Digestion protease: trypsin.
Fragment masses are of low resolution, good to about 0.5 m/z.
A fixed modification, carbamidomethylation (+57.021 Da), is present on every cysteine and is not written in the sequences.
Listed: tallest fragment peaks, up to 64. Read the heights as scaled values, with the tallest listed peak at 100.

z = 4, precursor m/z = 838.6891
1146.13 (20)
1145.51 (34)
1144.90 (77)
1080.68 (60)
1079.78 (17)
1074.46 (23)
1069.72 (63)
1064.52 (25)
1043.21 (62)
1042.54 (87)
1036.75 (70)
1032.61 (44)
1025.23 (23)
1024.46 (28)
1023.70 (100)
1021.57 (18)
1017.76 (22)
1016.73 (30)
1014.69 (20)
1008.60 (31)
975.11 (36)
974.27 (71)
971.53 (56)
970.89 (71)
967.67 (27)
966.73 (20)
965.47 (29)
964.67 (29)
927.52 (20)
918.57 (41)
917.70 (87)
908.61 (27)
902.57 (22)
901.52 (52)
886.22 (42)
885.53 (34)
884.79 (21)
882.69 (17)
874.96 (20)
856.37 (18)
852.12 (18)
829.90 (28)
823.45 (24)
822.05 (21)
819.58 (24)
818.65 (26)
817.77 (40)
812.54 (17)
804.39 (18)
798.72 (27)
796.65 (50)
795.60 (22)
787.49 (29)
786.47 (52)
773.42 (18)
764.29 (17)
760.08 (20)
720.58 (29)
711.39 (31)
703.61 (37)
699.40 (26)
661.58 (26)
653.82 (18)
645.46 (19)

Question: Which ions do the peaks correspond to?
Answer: b11++ (653.82); y6 (699.40); b12++ (703.61); b13++ (760.08); y7 (786.47); y7 isotope (787.49); b14++ or b21+++ (817.77); y8 (901.52); y8 isotope (902.57); y16++ or b24+++ (917.70); b17++ (966.73); y17++ (974.27); y18++ (1023.70); y27+++ (1042.54); y9 (1064.52); b20++ (1144.90)

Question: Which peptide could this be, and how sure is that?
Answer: LNTIMDYDKVLVLDQGLVKEYDSPDNLLK [0.99]

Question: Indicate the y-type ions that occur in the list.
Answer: y6, y7, y8, y9, y17, y18 and y27.